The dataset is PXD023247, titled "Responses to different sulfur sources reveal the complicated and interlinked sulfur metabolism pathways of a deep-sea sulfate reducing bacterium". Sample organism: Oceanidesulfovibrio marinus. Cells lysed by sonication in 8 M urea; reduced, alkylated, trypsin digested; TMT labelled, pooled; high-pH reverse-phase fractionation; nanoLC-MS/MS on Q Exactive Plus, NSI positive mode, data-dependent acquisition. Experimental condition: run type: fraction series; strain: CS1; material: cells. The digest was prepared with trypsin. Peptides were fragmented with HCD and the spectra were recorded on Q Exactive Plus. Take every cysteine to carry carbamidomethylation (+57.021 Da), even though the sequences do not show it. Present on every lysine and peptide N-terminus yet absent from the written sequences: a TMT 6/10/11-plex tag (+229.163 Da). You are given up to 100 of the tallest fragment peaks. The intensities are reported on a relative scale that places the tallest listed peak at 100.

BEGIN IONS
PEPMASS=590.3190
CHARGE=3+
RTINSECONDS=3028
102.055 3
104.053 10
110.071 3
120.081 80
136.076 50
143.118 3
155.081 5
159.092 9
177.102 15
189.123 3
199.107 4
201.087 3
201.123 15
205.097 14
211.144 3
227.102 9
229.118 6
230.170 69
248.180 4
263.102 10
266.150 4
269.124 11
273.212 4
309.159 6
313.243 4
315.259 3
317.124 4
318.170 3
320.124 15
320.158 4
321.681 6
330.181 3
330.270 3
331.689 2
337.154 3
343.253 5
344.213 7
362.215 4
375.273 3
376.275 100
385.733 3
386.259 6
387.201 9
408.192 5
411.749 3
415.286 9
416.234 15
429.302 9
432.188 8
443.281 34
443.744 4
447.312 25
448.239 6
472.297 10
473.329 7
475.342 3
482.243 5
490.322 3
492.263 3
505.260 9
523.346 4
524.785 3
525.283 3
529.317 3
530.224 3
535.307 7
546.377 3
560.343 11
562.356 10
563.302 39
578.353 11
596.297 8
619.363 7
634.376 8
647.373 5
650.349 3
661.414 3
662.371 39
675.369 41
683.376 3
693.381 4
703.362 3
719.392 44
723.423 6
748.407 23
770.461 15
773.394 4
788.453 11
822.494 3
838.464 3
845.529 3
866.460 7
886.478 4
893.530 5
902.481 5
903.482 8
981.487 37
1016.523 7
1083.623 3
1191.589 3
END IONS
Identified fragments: y1 = 376.28; y2 = 447.31; y3 = 578.35; y4 = 675.37; y5 = 788.45; y6 = 903.48; b2 = 416.23; b3 = 563.30; b4 = 662.37; b5 = 719.39; b6 = 866.46; b7 = 981.49; b9 = 1191.59; y2-H2O = 429.30; y3-H2O = 560.34; a3 = 535.31; a4 = 634.38; a6 = 838.46; internal GF-CO = 177.10; internal DI-CO = 201.12; internal GF = 205.10; internal DI = 229.12; internal FD = 263.10; internal GFD = 320.12; immonium E = 102.06; immonium M = 104.05; immonium F = 120.08; cleaved tag = 230.17
Top candidate: GEFVGFDID[-18.0106]MAK, 90%
Precursor mass error: +4.5 ppm
Share of listed intensity explained: 60%
Bonds covered: 10 of 11
Protein match: Amino acid ABC transporter substrate-binding protein (DQK91_19230, A0A6P1ZBH2)
Taxon: Oceanidesulfovibrio marinus
Measured neutral mass: 1767.935 Da
Residues the ladder does not order: G1-E2